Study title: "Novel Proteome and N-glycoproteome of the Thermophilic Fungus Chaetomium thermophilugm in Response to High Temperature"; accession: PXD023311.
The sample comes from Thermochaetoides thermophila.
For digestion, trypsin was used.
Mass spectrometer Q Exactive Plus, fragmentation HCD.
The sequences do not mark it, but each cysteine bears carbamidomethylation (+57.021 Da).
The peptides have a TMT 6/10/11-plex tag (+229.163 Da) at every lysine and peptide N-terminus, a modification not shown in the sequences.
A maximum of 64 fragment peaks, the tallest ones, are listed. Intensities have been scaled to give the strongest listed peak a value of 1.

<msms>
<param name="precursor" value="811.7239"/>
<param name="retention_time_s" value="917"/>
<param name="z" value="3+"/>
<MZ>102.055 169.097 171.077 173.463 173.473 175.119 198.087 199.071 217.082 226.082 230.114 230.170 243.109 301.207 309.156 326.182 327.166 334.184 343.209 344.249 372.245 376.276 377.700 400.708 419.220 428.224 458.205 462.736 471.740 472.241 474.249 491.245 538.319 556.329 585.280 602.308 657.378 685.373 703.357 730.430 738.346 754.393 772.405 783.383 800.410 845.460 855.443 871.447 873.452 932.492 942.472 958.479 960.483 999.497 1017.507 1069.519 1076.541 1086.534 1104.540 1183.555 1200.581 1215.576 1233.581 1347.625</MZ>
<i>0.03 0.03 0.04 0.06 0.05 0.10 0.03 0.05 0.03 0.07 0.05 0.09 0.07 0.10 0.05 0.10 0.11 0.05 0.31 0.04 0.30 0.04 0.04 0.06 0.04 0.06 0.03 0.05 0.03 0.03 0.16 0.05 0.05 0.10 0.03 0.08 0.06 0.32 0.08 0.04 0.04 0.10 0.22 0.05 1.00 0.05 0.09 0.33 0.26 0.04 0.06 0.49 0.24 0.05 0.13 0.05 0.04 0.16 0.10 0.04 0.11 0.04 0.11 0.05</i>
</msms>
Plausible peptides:
- AAPSESTSGSENQSAPTQMPAR - 99%
Modifications: only the fixed ones
Molecular formula: C95[13C]4H162N29[15N]O39S
Error: +2.4 ppm
Share of listed intensity explained: 90%
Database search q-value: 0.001
Organism: Chaetomium thermophilum
Measured neutral mass: 2432.150 Da
Order not shown by the fragments: P3-S4, P20-A21
Ions assigned:
- y1, 175.119
- y3, 343.209
- y4, 474.249
- y5, 602.308
- y6, 703.357
- y7, 800.410
- y7²⁺, 400.708
- y8, 871.447
- y9, 958.479
- y10, 1086.534
- y11, 1200.581
- b1, 301.207
- b2, 372.245
- b4, 556.329
- b5, 685.373
- b6, 772.405
- b7, 873.452
- b8, 960.483
- b9, 1017.507
- b10, 1104.540
- b11, 1233.581
- b12, 1347.625
- y3-NH3, 326.182
- y5-NH3, 585.280
- y7-NH3, 783.383
- y10-NH3, 1069.519
- y11-NH3, 1183.555
- b4-H2O, 538.319
- b6-H2O, 754.393
- b7-H2O, 855.443
- b8-H2O, 942.472
- b9-H2O, 999.497
- b11-H2O, 1215.576
- a2, 344.249
- a5, 657.378
- a7, 845.460
- a8, 932.492
- a10, 1076.541
- internal AP, 169.097
- internal SE-H2O, 199.071
- internal SE, 217.082
- internal TQ, 230.114
- internal NQ, 243.109
- internal PTQ-H2O, 309.156
- internal PTQ, 327.166
- internal PTQM, 458.205
- immonium E, 102.055
- whole tag, 230.170